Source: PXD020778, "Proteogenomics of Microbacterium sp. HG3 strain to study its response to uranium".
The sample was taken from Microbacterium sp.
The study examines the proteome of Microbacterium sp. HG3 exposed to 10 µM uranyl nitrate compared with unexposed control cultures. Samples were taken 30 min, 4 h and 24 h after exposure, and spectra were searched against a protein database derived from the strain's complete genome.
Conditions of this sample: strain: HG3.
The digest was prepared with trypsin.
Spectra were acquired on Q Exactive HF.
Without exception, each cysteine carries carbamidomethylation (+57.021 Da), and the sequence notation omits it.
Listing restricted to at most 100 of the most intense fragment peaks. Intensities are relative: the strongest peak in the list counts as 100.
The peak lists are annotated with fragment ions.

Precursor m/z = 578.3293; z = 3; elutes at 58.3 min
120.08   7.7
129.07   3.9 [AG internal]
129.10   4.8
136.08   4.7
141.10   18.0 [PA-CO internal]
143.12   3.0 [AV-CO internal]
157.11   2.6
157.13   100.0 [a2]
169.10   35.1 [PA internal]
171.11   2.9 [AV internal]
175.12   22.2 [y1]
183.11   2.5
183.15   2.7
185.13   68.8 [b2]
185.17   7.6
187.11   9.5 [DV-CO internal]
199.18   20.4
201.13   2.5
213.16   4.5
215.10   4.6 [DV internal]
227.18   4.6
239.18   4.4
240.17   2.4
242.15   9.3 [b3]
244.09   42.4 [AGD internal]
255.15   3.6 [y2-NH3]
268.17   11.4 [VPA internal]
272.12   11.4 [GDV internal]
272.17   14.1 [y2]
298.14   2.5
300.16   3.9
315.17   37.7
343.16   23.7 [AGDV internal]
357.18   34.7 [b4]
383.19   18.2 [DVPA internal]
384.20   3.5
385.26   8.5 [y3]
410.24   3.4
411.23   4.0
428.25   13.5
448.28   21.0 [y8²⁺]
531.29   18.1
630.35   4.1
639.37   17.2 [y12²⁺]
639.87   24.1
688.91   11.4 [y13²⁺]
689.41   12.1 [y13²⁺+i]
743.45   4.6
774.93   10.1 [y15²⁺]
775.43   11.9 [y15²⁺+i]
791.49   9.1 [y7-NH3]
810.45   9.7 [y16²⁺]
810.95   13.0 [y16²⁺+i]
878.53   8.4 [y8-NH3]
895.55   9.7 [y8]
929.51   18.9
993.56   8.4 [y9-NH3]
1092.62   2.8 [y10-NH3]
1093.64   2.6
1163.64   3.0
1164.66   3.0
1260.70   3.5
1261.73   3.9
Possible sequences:
#1 IAGDVPAVDSPIGRLPR, probability 99%
Molecular formula: C76H129N23O23 | Calculated monoisotopic mass: 1731.9632 Da | Mass error: +1.7 ppm | Intensity explained: 72% | Residues the ladder does not order: P6-D9, S10-R14